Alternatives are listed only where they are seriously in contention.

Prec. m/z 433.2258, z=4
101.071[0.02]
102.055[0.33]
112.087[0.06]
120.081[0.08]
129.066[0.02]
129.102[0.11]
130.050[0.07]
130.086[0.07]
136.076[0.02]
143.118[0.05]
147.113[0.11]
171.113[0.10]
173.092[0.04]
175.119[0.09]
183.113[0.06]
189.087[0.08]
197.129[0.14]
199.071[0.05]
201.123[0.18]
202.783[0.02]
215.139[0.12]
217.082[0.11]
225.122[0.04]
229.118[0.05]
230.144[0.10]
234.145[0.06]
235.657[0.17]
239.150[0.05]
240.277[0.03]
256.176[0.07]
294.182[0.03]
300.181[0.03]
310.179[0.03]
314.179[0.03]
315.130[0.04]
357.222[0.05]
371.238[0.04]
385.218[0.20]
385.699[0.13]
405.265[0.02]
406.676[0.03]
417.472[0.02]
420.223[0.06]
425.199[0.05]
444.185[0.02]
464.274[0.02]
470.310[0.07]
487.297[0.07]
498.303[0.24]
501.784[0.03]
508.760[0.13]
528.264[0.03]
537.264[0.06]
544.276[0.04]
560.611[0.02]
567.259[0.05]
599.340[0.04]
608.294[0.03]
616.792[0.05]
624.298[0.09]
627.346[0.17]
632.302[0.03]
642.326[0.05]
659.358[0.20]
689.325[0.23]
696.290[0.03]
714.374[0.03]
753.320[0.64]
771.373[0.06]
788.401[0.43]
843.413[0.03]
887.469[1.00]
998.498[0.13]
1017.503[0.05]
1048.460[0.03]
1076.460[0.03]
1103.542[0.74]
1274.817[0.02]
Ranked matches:
* VRELESEVEAEQRR (confident, 98%)
Calculated mass: 1728.8755 Da
Backbone bonds with an ion: 11 of 13
Neutral mass: 1728.874 Da
Residues the ladder does not order: A10-E11, Q12-R13
Labelled peaks: y1 (175.119), y3++ (230.144), y5 (659.358), y6 (788.401), y7 (887.469), y8++ (508.760), y9 (1103.542), y10++ (616.792), y13+++ (544.276), b2 (256.176), b3 (385.218), b4 (498.303), b5 (627.346), b5++ (314.179), b6 (714.374), b7 (843.413), y5-NH3 (642.326), y6-NH3 (771.373), y6-H2O++ (385.699), y8-H2O (998.498), b2-NH3 (239.150), b2-NH3++ (120.081), a3 (357.222), a4 (470.310), internal ES-CO (189.087), internal ES-H2O (199.071), internal EV-CO (201.123), internal ES (217.082), internal EV (229.118), immonium Q (101.071), immonium E (102.055), immonium R-NH3 (112.087)

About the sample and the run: Organism(s): Danio rerio. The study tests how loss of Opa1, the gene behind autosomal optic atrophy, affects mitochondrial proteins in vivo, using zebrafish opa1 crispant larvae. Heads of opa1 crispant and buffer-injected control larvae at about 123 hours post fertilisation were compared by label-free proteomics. Sample conditions: material: larval heads. Enzyme used for proteolysis: trypsin. Recorded on Q Exactive. The peak lists were processed by MaxQuant, which moves fragments of known charge to their 1+ m/z.